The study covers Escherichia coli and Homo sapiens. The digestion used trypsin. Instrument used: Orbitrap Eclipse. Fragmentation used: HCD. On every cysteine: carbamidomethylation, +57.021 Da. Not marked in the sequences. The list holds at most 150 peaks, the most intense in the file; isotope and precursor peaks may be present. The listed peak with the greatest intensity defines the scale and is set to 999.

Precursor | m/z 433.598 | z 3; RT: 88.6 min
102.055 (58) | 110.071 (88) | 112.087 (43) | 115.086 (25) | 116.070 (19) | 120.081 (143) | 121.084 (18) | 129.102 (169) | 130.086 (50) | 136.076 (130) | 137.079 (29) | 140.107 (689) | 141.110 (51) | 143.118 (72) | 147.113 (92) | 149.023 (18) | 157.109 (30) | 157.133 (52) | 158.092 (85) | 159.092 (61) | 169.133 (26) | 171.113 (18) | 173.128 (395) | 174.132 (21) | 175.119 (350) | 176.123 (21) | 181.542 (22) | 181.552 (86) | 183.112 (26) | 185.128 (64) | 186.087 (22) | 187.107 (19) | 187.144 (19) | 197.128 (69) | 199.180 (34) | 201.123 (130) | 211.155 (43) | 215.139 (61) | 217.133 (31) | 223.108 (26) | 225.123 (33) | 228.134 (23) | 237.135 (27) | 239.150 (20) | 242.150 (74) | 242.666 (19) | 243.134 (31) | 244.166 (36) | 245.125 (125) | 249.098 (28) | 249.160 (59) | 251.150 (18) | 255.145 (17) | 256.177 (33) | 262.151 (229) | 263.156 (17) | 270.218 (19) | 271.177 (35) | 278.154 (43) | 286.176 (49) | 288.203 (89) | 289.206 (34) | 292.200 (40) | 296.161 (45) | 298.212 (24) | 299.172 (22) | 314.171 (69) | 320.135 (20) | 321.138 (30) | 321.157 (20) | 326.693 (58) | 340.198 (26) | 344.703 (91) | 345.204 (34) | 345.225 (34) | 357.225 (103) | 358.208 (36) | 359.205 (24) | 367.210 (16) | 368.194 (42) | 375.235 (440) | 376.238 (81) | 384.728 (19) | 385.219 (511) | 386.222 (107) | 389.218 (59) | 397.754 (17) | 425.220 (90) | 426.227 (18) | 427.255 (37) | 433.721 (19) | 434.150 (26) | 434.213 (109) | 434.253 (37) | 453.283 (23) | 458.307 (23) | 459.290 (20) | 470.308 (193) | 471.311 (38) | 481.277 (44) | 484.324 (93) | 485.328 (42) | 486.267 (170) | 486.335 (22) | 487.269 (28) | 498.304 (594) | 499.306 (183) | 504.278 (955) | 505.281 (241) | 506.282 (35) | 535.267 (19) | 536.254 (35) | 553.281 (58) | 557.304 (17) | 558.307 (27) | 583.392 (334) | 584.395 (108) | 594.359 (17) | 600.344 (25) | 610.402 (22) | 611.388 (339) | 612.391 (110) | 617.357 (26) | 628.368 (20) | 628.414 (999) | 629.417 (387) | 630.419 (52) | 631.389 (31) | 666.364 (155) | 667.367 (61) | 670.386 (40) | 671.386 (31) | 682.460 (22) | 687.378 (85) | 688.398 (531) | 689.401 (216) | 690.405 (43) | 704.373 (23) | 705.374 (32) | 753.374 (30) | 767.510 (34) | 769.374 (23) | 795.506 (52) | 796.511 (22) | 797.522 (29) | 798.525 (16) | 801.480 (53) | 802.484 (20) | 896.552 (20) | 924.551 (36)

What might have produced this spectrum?
RVELLK(prop)ELSR (prob. 90%)

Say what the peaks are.
immonium E	102.055
immonium R-NH3	112.087
b2-NH3^2	120.081
y1-H2O	157.109
y1-NH3	158.092
internal LS-CO	173.128
internal LS-CO iso1	174.132
y1	175.119
y1 iso1	176.123
internal LS-H2O	183.112
internal LS	201.123
internal EL-CO	215.139
internal EL-H2O	225.123
b2-NH3	239.150
internal EL	243.134
y2-NH3	245.125
b2	256.177
y2	262.151
y2 iso1	263.156
internal LK(prop)-CO	270.218
internal K(prop)E-CO	286.176
internal K(prop)E-H2O	296.161
internal LK(prop)	298.212
internal K(prop)E	314.171
y5^2	344.703
y5^2 iso1	345.204
a3	357.225
y3-NH3	358.208
b3-H2O	367.210
b3-NH3	368.194
y3	375.235
y3 iso1	376.238
b3	385.219
b3 iso1	386.222
internal LK(prop)E	427.255
a4	470.308
a4 iso1	471.311
b4-NH3	481.277
y4-H2O	486.267
y4-H2O iso1	487.269
b4	498.304
b4 iso1	499.306
y4	504.278
y4 iso1	505.281
y4 iso2	506.282
a5	583.392
a5 iso1	584.395
b5-NH3	594.359
b5	611.388
b5 iso1	612.391
y5-H2O	670.386
y5-H2O iso1	671.386
y5	688.398
y5 iso1	689.401
y5 iso2	690.405
a6	767.510
b6	795.506
b6 iso1	796.511
y6	801.480
y6 iso1	802.484
y7-H2O	896.552
b7	924.551

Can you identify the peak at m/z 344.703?
Peak m/z 344.703 -> y5^2: the last 5 residues (KELSR), charge 2+.

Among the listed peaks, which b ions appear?
b2, b3, b4, b5, b6 and b7.

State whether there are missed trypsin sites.
1, C-terminal to R1.

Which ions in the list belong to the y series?
y1, y2, y3, y4, y5 and y6.